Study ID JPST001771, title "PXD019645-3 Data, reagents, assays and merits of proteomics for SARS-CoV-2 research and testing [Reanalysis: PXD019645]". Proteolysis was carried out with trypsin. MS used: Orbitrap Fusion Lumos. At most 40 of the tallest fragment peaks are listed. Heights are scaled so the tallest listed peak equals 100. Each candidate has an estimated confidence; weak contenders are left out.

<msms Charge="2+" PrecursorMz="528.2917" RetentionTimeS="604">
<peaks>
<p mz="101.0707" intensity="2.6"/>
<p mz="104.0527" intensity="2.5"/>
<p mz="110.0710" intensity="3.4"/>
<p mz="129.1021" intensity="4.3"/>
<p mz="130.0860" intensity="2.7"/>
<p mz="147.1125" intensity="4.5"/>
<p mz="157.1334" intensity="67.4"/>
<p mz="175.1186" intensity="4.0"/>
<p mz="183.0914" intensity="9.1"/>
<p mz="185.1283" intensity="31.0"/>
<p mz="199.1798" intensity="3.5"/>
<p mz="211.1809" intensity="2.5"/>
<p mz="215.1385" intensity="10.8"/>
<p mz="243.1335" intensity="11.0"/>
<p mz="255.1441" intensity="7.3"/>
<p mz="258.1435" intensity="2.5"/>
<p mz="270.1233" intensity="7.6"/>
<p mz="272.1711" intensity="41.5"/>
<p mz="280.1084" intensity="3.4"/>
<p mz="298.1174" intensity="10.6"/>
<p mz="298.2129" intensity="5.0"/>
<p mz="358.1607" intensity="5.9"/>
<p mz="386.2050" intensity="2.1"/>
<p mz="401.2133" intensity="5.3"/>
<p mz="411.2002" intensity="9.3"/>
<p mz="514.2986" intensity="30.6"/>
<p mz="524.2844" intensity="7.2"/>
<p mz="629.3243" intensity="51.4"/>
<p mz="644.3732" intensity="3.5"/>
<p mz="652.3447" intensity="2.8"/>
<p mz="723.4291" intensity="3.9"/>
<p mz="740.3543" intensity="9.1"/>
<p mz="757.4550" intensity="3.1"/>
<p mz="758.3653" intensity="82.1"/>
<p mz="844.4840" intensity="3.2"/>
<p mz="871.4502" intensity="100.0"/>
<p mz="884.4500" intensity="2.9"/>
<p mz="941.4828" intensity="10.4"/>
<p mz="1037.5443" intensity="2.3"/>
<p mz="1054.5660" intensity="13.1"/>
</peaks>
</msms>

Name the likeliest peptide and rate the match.
AIIEDLEPR, firm

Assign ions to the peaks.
{"a2": 157.1334, "y1": 175.1186, "b2": 185.1283, "int IE-CO": 215.1385, "int IE": 243.1335, "y2-NH3": 255.1441, "y2": 272.1711, "b3": 298.2129, "int IED": 358.1607, "y3": 401.2133, "y4": 514.2986, "y5": 629.3243, "y6-H2O": 740.3543, "y6": 758.3653, "y7": 871.4502}

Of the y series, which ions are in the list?
y1, y2, y3, y4, y5, y6 and y7.

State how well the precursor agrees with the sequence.
m/z (calc) = 528.2902; error = +2.8 ppm.